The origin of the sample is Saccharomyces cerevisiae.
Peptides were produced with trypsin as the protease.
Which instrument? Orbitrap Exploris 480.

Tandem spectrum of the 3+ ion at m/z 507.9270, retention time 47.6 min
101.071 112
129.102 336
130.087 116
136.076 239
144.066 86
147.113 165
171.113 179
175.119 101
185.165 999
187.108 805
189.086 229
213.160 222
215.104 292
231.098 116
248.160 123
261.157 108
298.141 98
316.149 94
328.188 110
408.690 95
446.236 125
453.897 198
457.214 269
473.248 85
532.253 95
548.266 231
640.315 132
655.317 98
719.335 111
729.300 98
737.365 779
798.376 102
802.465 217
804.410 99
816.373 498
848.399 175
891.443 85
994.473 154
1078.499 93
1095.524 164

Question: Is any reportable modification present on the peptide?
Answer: Yes, this peptide has carbamidomethylation on H9.

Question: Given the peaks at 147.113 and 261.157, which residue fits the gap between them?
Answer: Observed 114.044, residue mass 114.043, matched to asparagine (N).

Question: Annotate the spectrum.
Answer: 101.071 = immonium Q, 129.102 = y1-18, 130.087 = y1-17, 147.113 = y1, 185.165 = a2, 187.108 = internal-VD-28, 213.160 = b2, 215.104 = internal-VD, 231.098 = internal-TE, 261.157 = y2, 298.141 = internal-DVT-18, 316.149 = internal-DVT, 328.188 = b3, 446.236 = y4, 548.266 = y9^2, 640.315 = y5, 655.317 = y11^2, 737.365 = y6, 848.399 = y7-17, 994.473 = y8, 1078.499 = y9-17, 1095.524 = y9

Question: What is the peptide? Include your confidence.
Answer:
* LVDVTEQPH(+57.02)ANNK (0.90)